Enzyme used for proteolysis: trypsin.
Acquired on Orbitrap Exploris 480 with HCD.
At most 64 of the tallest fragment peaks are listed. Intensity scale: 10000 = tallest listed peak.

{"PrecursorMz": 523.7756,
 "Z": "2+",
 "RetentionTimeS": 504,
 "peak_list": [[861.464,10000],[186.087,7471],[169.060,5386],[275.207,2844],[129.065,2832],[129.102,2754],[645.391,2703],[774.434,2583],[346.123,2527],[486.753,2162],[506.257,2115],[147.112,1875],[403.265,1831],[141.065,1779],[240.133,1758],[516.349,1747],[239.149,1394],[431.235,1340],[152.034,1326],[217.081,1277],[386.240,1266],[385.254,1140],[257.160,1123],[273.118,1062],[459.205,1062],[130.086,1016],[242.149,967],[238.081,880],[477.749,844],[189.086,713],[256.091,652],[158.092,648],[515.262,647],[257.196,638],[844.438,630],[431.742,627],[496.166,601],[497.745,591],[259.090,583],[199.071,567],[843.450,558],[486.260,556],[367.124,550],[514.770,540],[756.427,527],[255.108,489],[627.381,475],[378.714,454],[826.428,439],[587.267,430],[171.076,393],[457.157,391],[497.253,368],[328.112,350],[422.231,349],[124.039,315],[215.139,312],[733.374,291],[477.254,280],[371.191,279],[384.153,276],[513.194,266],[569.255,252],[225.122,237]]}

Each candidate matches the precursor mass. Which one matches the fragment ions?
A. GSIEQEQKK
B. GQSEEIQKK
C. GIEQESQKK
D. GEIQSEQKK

B: GQSEEIQKK.

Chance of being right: 0.99
Peak identities:
mz,ion
861.464,y7
186.087,b2
169.060,b2-17
275.207,y2
129.102,y1-18
645.391,y5
774.434,y6
346.123,internal-SEE
486.753,y8-17(2+)
147.112,y1
403.265,y3
516.349,y4
431.235,y7(2+)
217.081,internal-SE
386.240,y3-17
385.254,y3-18
257.160,internal-QK
273.118,b3
459.205,internal-SEEI
130.086,y1-17
242.149,internal-IQ
189.086,internal-SE-28
256.091,b3-17
158.092,a2
515.262,prec-17(2+)
257.196,y2-18
844.438,y7-17
259.090,internal-EE
199.071,internal-SE-18
843.450,y7-18
486.260,y8-18(2+)
514.770,prec-18(2+)
756.427,y6-18
255.108,b3-18
627.381,y5-18
378.714,y6-18(2+)
328.112,internal-SEE-18
422.231,y7-18(2+)
371.191,internal-EIQ
384.153,b4-18
513.194,b5-18